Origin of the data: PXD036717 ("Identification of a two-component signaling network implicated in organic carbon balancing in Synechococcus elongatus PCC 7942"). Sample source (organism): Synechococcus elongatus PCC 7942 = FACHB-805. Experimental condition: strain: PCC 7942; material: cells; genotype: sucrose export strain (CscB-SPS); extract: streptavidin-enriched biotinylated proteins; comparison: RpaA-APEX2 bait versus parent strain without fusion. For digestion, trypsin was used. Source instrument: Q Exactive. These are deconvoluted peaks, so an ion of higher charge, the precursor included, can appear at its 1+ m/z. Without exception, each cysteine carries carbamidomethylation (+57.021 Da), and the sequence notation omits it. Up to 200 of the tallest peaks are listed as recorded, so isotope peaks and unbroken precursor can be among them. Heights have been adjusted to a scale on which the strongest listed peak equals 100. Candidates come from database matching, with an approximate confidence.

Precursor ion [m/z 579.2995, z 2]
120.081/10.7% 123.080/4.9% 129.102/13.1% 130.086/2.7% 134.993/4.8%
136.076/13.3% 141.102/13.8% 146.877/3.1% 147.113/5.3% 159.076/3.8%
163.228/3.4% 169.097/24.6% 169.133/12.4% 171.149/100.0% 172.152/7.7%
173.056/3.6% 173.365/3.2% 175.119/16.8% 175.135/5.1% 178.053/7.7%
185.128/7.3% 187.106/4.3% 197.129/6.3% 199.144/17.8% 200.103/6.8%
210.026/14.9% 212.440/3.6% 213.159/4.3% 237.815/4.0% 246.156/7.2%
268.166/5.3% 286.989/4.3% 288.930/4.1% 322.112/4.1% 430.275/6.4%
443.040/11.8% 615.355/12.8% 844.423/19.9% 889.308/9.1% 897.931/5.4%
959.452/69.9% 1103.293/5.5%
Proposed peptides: {"VVDGGDGQALAR": "very high, 99%"}
Modified residues: none
Elemental formula: C47H80N16O18
Calculated mass: 1156.5836 Da
Intensity explained: 56%
Bonds covered: 6 of 11
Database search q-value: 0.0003
Source protein: Band 7 protein (SEA0026, Q54705)
Residues: 399-410
Species: Synechococcus elongatus
Measured neutral mass: 1156.584 Da
Assignments:
a(2)	171.149
y(10)	959.452
y(9)	844.423
b(2)	199.144
y(1)	175.119
y(6)	615.355
a(2) 13C	172.152
AL internal	185.128
y(2)	246.156
QA internal	200.103
y(4)	430.275
DG internal	173.056